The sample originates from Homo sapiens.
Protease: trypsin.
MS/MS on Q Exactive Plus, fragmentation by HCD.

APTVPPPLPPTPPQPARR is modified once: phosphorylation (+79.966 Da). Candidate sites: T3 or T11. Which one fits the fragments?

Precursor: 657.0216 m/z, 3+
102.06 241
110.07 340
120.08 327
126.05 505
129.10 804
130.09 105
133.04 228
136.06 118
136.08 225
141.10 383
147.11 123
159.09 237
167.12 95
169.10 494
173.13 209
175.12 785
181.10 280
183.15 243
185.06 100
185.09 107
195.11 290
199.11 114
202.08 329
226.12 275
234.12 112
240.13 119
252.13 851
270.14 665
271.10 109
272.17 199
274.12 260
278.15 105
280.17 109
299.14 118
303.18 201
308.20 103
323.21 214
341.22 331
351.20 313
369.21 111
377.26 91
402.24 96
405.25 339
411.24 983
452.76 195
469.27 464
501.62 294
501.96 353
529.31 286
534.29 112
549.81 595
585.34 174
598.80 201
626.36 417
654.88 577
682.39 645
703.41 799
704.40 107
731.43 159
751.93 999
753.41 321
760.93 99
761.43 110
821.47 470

The residue carrying it is T11: APTVPPPLPPT[+79.9663]PPQPARR. Ion evidence (b3+ at 270.14, b4+ at 369.21 and y10++ at 598.80) fits T11, not T3.

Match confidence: 0.99
Ion assignments:
141.10 → a2+
167.12 → internal PP-CO
169.10 → b2+
175.12 → y1+
181.10 → internal PT-H2O
195.11 → internal PP
199.11 → internal PT
226.12 → internal PQ
252.13 → b3-H2O+
270.14 → b3+
308.20 → internal PPL
341.22 → a4+
351.20 → b4-H2O+
369.21 → b4+
405.25 → internal PPPL
411.24 → y7++
452.76 → y8-H3PO4++
549.81 → y10-H3PO4++
598.80 → y10++
654.88 → y12-H3PO4++
703.41 → y13-H3PO4++
751.93 → y14-H3PO4++
821.47 → y7+